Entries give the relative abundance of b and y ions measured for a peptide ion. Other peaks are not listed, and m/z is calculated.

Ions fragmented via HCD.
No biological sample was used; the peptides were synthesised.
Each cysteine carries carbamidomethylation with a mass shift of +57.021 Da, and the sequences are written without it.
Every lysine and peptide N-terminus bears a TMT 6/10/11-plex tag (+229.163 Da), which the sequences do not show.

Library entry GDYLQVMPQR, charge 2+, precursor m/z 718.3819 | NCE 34
175.119 709 y1+
287.192 160 b1+
400.230 330 y3+
402.219 999 b2+
531.271 180 y4+
565.282 370 b3+
678.366 310 b4+
758.398 190 y6+
806.425 809 b5+
871.482 190 y7+
905.493 939 b6+
1034.545 649 y8+
1036.533 939 b7+
1261.645 230 b9+

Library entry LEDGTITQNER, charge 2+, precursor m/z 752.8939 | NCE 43
175.119 889 y1+
304.162 150 y2+
343.254 420 b1+
418.204 110 y3+
472.297 310 b2+
546.263 90 y4+
587.324 699 b3+
644.345 270 b4+
647.311 120 y5+
745.393 819 b5+
760.395 90 y6+
858.477 260 b6+
861.442 40 y7+
918.464 999 y8+
959.525 70 b7+
1033.491 150 y9+
1162.533 130 y10+
1330.669 120 b10+

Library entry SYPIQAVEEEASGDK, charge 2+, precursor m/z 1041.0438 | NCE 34
317.202 500 b1+
376.276 929 y1+
480.266 999 b2+
491.303 70 y2+
548.324 190 y3+
577.318 80 b3+
635.356 290 y4+
690.402 280 b4+
706.393 280 y5+
801.415 50 y13++
818.461 280 b5+
835.436 180 y6+
882.946 70 y14++
889.498 290 b6+
964.478 170 y7+
988.567 200 b7+
1093.521 230 y8+
1117.609 110 b8+
1192.589 140 y9+
1246.652 70 b9+
1263.627 180 y10+
1375.694 80 b10+
1391.685 90 y11+
1446.731 50 b11+
1504.769 30 y12+
1601.822 160 y13+
1705.812 50 b14+

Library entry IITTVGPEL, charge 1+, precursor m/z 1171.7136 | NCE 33
343.254 589 b1+
358.197 90 y3+
415.219 130 y4+
456.338 529 b2+
557.386 519 b3+
658.434 999 b4+
757.502 799 b5+
814.524 639 b6+
1040.619 140 b8+